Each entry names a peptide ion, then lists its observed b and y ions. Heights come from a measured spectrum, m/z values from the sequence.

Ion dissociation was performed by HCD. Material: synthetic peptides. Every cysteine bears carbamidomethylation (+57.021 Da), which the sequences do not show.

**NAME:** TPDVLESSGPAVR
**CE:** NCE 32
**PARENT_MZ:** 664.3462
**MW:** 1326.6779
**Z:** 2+
915.4894 (100)[y9] 802.4053 (97)[y8] 314.1347 (90)[b3] 673.3628 (80)[y7] 413.2031 (54)[b4] 1129.5848 (29)[y11]
586.3307 (28)[y6] 499.2987 (26)[y5] 1014.5579 (22)[y10] 199.1077 (21)[b2] 613.8224 (20)[y12(2+)] 655.3297 (15)[b6]
175.1190 (14)[y1] 526.2871 (14)[b5] 442.2773 (10)[y4] 274.1874 (2)[y2] 1226.6376 (2)[y12] 458.2484 (1)[y9(2+)]
742.3618 (1)[b7]

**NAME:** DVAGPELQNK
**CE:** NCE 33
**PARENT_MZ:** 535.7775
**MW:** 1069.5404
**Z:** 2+
215.1026 (100)[b2] 856.4523 (95)[y8] 785.4152 (79)[y7] 364.7005 (77)[y6(2+)] 728.3937 (56)[y6] 502.2984 (35)[y4]
631.3409 (21)[y5] 389.2143 (20)[y3] 261.1557 (19)[y2] 286.1397 (17)[b3] 393.2112 (15)[y7(2+)] 147.1128 (8)[y1]
343.1612 (6)[b4] 428.7298 (4)[y8(2+)]

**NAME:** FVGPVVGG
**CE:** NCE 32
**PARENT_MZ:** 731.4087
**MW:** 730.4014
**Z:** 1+
500.2867 (100)[b5] 428.2504 (63)[y5] 232.1292 (57)[y3] 485.2718 (53)[y6] 401.2183 (48)[b4] 599.3552 (36)[b6]
247.1441 (33)[b2] 304.1656 (32)[b3] 584.3402 (5)[y7]

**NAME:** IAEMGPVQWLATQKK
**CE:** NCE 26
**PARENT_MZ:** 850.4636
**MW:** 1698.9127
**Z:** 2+
758.4030 (100)[y13(2+)] 1255.7157 (87)[y11] 1198.6942 (76)[y10] 693.8818 (70)[y12(2+)] 314.1711 (69)[b3] 793.9216 (52)[y14(2+)]
628.3615 (42)[y11(2+)] 874.5145 (40)[y7] 1002.5731 (36)[y8] 575.3511 (34)[y5] 599.8508 (33)[y10(2+)] 147.1128 (30)[y1]
185.1284 (30)[b2] 504.3140 (24)[y4] 688.4352 (19)[y6] 275.2078 (13)[y2] 502.2330 (13)[b5] 826.4128 (12)[b8]
1012.4921 (12)[b9] 1196.6133 (8)[b11] 445.2115 (7)[b4] 698.3542 (7)[b7]

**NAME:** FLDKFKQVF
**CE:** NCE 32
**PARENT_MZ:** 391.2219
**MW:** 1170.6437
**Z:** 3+
166.0863 (100)[y1] 504.2816 (23)[b4] 398.7394 (13)[y6(2+)] 651.3501 (12)[b5] 521.3082 (11)[y4] 261.1598 (10)[b2]
668.3766 (10)[y5] 265.1547 (9)[y2] 456.2529 (6)[y7(2+)] 796.4716 (6)[y6] 376.1867 (5)[b3] 390.2262 (5)[b6(2+)]
454.2554 (5)[b7(2+)] 779.4450 (5)[b6] 911.4985 (5)[y7] 512.7949 (4)[y8(2+)] 393.2133 (3)[y3] 907.5036 (3)[b7]
503.7896 (2)[b8(2+)]

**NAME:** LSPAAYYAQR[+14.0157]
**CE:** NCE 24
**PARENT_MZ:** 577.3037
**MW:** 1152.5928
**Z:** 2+
477.2456 (100)[y8(2+)] 785.3940 (8)[y6] 714.3569 (7)[y5] 953.4839 (7)[y8] 520.7616 (5)[y9(2+)] 551.2936 (5)[y4]
201.1234 (3)[b2] 856.4312 (3)[y7] 388.2303 (2)[y3] 440.2504 (2)[b5]